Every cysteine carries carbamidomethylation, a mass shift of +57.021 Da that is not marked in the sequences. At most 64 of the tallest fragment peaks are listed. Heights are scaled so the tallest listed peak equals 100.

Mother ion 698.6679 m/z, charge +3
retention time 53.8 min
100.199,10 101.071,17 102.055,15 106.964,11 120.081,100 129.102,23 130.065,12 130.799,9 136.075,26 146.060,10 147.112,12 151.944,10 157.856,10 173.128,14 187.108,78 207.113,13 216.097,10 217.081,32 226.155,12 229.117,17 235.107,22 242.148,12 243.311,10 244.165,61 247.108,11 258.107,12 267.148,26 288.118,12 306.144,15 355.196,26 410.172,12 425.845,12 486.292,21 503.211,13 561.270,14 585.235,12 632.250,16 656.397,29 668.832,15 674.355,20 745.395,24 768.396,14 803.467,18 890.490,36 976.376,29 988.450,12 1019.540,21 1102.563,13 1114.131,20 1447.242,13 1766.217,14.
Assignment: TDASQEQTDVESFAVLEPK [99%]
Mods: none
Molecular formula: C89H140N22O36
Theoretical neutral mass: 2092.9801 Da
Precursor error: +0.9 ppm
Bonds covered: 13 of 18
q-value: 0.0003
From protein: Catalase-peroxidase (katG, P9WIE5)
Order taken from the database: T1-D2, S4-Q5, Q7-D9, A14-V15
Annotation:
imm. F: 120.081
y3++: 187.108
y2: 244.165
y8: 890.490
b2: 217.081
y6: 656.397
b9: 976.376
y3-H2O: 355.196
y1-H2O: 129.102
int SF: 235.107
y9: 1019.540
y4: 486.292
y7: 803.467
int VE: 229.117
imm. Q: 101.071
b6: 632.250
imm. E: 102.055
int SFA: 306.144
b5: 503.211
int SF-CO: 207.113
int QE: 258.107
b3: 288.118
y2-H2O: 226.155
y18-NH3++: 988.450
y1: 147.112
int SQ: 216.097

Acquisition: The study's record names Homo sapiens and Mycobacterium tuberculosis H37Rv. Recorded for this sample: material: exhaled breath condensate; extract: total protein, trypsin digest. Digestion: trypsin. Spectrometer: Q Exactive HF-X.